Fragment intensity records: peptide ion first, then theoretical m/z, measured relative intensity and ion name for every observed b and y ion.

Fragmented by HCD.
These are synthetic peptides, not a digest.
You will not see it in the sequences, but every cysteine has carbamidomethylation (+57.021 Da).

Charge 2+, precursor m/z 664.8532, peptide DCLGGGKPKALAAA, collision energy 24
161.092   0.090 "y2"
232.129   0.090 "y3"
276.065   1.000 "b2"
345.213   0.050 "y4"
389.149   0.300 "b3"
416.250   0.030 "y5"
446.170   0.140 "b4"
470.782   0.150 "y11++"
492.750   0.030 "b10++"
503.192   0.070 "b5"
527.324   0.300 "y12++"
549.292   0.160 "b11++"
560.213   0.070 "b6"
584.811   0.300 "b12++"
607.340   0.330 "y13++"
620.329   0.480 "b13++"
641.398   0.290 "y7"
688.308   0.090 "b7"
769.493   0.030 "y8"
826.515   0.050 "y9"
883.536   0.130 "y10"
913.456   0.050 "b9"
940.557   0.480 "y11"
984.493   0.070 "b10"
1053.641   0.140 "y12"
1097.577   0.120 "b11"
1168.614   0.050 "b12"

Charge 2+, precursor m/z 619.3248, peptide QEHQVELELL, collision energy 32
132.102   0.290 "y1"
245.186   0.530 "y2"
311.651   0.020 "b5++"
376.172   0.200 "b6++"
395.167   0.190 "b3"
432.714   0.150 "b7++"
497.235   0.110 "b8++"
523.226   0.270 "b4"
622.294   0.310 "b5"
751.337   0.680 "b6"
864.421   0.560 "b7"
993.464   1.000 "b8"
1106.548   0.060 "b9"

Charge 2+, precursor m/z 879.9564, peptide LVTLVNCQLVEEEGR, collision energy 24
175.119   0.020 "y1"
213.160   0.170 "b2"
232.140   0.110 "y2"
314.207   0.320 "b3"
361.183   0.110 "y3"
427.292   0.330 "b4"
490.226   0.160 "y4"
526.360   0.180 "b5"
560.259   0.020 "y9++"
617.280   0.070 "y10++"
619.268   0.360 "y5"
640.403   0.050 "b6"
666.814   0.090 "y11++"
718.337   0.270 "y6"
723.356   0.090 "y12++"
773.880   0.340 "y13++"
800.433   0.040 "b7"
823.414   0.020 "y14++"
831.421   0.160 "y7"
928.492   0.050 "b8"
959.479   0.180 "y8"
1041.576   0.070 "b9"
1119.510   0.310 "y9"
1140.645   0.050 "b10"
1233.553   1.000 "y10"
1269.687   0.020 "b11"
1332.621   0.390 "y11"
1445.705   0.090 "y12"
1546.753   0.130 "y13"

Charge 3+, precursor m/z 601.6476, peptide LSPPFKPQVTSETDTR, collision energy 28
201.123   0.161 "b2"
276.167   0.613 "y2"
448.255   0.065 "b8++"
492.241   0.032 "y4"
567.275   0.065 "y10++"
621.284   0.065 "y5"
631.323   0.065 "y11++"
704.857   0.065 "y12++"
708.316   0.194 "y6"
753.383   0.935 "y13++"
801.910   1.000 "y14++"
809.364   0.194 "y7"
845.426   0.097 "y15++"
908.432   0.065 "y8"
1133.543   0.290 "y10"

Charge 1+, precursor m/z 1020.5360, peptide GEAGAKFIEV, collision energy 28
187.071   0.020 "b2"
258.108   0.100 "b3"
315.130   0.080 "b4"
386.167   0.450 "b5"
514.262   0.230 "b6"
635.376   0.270 "y5"
661.330   1.000 "b7"
706.413   0.060 "y6"
763.435   0.070 "y7"
774.414   0.920 "b8"
834.472   0.140 "y8"
903.457   0.450 "b9"

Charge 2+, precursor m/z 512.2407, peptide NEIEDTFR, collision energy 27
175.119   0.050 "y1"
244.093   0.690 "b2"
322.187   0.050 "y2"
357.177   0.200 "b3"
390.698   0.040 "y6++"
423.235   0.180 "y3"
486.219   0.030 "b4"
538.262   0.300 "y4"
667.305   1.000 "y5"
780.389   1.000 "y6"
909.431   0.040 "y7"

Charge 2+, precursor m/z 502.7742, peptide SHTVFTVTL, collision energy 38
132.102   0.590 "y1"
225.098   0.910 "b2"
233.150   1.000 "y2"
326.146   0.710 "b3"
425.214   0.380 "b4"
572.283   0.250 "b5"
673.330   0.230 "b6"
772.399   0.030 "b7"

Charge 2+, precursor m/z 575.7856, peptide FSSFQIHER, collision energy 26
175.119   0.190 "y1"
235.108   0.370 "b2"
304.162   0.250 "y2"
322.140   0.080 "b3"
341.685   0.040 "y5++"
415.219   0.210 "y6++"
441.220   0.740 "y3"
458.735   1.000 "y7++"
469.208   0.030 "b4"
502.251   0.840 "y8++"
554.305   0.550 "y4"
597.267   0.080 "b5"
682.363   0.580 "y5"
710.351   0.060 "b6"
829.432   0.410 "y6"
847.410   0.100 "b7"
916.464   0.830 "y7"
976.452   0.080 "b8"
1003.496   0.320 "y8"

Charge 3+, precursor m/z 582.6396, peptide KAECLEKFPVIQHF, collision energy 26
166.086   0.120 "y1"
200.139   0.020 "b2"
303.145   0.250 "y2"
329.182   0.030 "b3"
370.708   0.920 "y6++"
430.221   0.030 "b7++"
431.204   0.060 "y3"
444.242   0.350 "y7++"
489.213   0.020 "b4"
503.755   0.830 "b8++"
508.290   0.070 "y8++"
544.288   0.160 "y4"
552.281   0.060 "b9++"
601.816   0.080 "b10++"
602.297   0.130 "b5"
643.356   0.150 "y5"
658.358   0.080 "b11++"
709.368   0.050 "y11++"
722.387   0.210 "b12++"
731.339   0.250 "b6"
740.409   1.000 "y6"
773.890   0.130 "y12++"
790.916   0.120 "b13++"
809.408   0.310 "y13++"
859.434   0.270 "b7"
887.477   0.120 "y7"
1006.503   0.190 "b8"
1015.572   0.020 "y8"

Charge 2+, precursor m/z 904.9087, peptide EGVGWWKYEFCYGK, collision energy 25
147.113   0.150 "y1"
187.071   0.110 "b2"
204.134   0.600 "y2"
286.140   0.050 "b3"
343.161   0.150 "b4"
367.198   0.570 "y3"
527.228   0.480 "y4"
529.241   0.420 "b5"
640.792   0.110 "y9++"
674.297   0.510 "y5"
715.320   0.280 "b6"
721.814   0.070 "b11++"
733.832   0.230 "y10++"
762.342   0.900 "y11++"
803.339   0.390 "y6"
811.877   0.380 "y12++"
831.856   0.050 "b13++"
840.387   0.880 "y13++"
843.415   0.250 "b7"
966.403   1.000 "y7"
1006.478   0.210 "b8"
1094.498   0.870 "y8"
1135.521   0.390 "b9"
1280.577   0.990 "y9"
1282.589   0.260 "b10"
1442.620   0.170 "b11"
1523.678   0.110 "y11"
1605.683   0.100 "b12"
1662.705   0.060 "b13"

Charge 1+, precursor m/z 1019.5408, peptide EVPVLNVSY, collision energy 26
229.118   0.020 "b2"
269.113   0.020 "y2"
326.171   0.050 "b3"
368.182   0.030 "y3"
425.239   0.140 "b4"
482.225   0.050 "y4"
538.324   0.230 "b5"
595.309   0.120 "y5"
652.366   0.380 "b6"
751.435   0.590 "b7"
791.430   1.000 "y7"
838.467   0.120 "b8"